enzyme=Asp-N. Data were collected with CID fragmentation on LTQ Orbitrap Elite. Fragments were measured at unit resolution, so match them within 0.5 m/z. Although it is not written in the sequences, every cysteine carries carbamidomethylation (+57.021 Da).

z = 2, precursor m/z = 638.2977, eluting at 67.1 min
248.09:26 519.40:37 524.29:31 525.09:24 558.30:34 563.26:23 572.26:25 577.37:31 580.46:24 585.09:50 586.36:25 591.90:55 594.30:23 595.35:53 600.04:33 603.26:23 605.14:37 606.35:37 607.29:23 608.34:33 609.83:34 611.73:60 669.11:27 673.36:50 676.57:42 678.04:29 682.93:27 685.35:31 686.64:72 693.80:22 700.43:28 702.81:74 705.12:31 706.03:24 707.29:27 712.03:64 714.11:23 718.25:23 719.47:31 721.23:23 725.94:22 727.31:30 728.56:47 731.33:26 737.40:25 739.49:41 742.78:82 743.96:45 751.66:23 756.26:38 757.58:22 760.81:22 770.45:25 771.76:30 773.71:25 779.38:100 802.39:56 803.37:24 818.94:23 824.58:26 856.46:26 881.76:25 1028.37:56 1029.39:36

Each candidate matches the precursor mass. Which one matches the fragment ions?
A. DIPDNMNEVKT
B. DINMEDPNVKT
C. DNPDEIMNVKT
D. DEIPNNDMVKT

Choose B, DINMEDPNVKT.

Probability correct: 99%
Labelled peaks: 248.09 is y2; 558.30 is y5; 673.36 is y6; 802.39 is y7; 524.29 is y9²⁺; 603.26 is b5; 718.25 is b6; 1028.37 is b9; 803.37 is y7 iso1; 1029.39 is b9 iso1